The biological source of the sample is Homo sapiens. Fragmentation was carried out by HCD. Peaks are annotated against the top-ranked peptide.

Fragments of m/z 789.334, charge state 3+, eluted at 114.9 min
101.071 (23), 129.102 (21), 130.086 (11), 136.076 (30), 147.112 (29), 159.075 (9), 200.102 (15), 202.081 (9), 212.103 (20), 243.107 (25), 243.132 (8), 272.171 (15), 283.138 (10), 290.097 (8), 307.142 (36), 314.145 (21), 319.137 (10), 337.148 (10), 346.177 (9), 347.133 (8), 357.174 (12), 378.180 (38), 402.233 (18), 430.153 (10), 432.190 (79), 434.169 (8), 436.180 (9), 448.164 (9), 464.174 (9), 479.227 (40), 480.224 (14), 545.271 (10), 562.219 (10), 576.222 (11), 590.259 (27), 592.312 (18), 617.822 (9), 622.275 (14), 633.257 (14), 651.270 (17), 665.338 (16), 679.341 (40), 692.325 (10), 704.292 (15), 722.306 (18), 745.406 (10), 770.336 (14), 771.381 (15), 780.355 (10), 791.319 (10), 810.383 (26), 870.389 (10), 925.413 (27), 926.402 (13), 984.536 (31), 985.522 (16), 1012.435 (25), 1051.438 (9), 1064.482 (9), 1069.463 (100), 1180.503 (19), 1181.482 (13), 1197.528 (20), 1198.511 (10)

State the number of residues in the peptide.
24 residues in total.

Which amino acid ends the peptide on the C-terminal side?
K = lysine.

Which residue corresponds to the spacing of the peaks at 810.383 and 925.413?
The spacing of 115.030 matches aspartate (D), whose residue mass is 115.027.

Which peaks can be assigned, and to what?
147.11: y1
307.14: y2
378.18: y3
479.23: y4
592.31: y5
679.34: y6
810.38: y7
925.41: y8
1012.44: y9
1069.46: y10
1197.53: y11
202.08: b3
651.27: b7
722.31: b8
129.10: y1-H2O
130.09: y1-NH3
1180.50: y11-NH3
590.26: y11-H2O^2+
347.13: b4-H2O
434.17: b5-H2O
562.22: b6-H2O
633.26: b7-H2O
704.29: b8-H2O
791.32: b9-H2O
159.08: internal AS
200.10: internal QA
290.10: internal SSD
101.07: immonium Q
136.08: immonium Y

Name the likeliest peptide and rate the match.
GGSYSQAASSDSAQGSDMSLTAC[Carbamidomethyl]K
Estimated confidence: confident, 99%
Other possibilities: -

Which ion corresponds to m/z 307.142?
m/z: 307.142 | Ion: y2 | Description: the last 2 residues (CK), charge 1+

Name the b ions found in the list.
b3, b7 and b8.

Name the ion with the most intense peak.
The ion observed at m/z 1069.463 is y10. It represents the last 10 residues (GSDMSLTACK), charge 1+.

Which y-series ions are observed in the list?
y1, y2, y3, y4, y5, y6, y7, y8, y9, y10 and y11.